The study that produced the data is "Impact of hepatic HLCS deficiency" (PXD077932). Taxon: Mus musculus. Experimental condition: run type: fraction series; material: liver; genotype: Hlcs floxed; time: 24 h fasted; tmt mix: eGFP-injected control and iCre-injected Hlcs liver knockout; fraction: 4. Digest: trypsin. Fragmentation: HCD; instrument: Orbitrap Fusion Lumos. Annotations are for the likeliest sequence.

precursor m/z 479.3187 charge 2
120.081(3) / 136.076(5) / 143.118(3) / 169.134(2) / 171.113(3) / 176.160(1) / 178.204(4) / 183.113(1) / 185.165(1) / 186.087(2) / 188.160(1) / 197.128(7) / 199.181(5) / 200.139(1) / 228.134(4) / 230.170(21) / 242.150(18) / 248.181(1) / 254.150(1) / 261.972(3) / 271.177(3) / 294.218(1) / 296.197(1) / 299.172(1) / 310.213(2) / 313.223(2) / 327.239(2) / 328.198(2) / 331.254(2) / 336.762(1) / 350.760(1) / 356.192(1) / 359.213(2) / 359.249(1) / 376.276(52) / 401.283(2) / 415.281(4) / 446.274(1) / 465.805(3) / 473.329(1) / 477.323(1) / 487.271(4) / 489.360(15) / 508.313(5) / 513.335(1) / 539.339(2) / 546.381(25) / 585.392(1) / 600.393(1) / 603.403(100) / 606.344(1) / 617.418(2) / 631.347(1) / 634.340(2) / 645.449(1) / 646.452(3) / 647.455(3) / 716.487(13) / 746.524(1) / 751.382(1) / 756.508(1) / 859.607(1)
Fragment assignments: y1 +K(+229.16) (376.276), y2 +I (489.360), y3 +G (546.381), y4 +G (603.403), y5 +I (716.487), b3 +AGL (242.150), y1-NH3 (359.249), y4-H2O (585.392), internal GL-CO (143.118), internal GL (171.113), internal IGG (228.134), cleaved tag (230.170)
Top hit: AGLIGGIK(+229.16), probability 0.99
Mods: a TMT 6/10/11-plex tag on K8
Elemental formula: C41[13C]4H81N10[15N]O11
Theoretical neutral mass: 956.6222 Da
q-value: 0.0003
From protein: Aromatic-L-amino-acid decarboxylase (Ddc, O88533)
Residues: 198-205
Organism: Mus musculus
Observed mass: 956.623 Da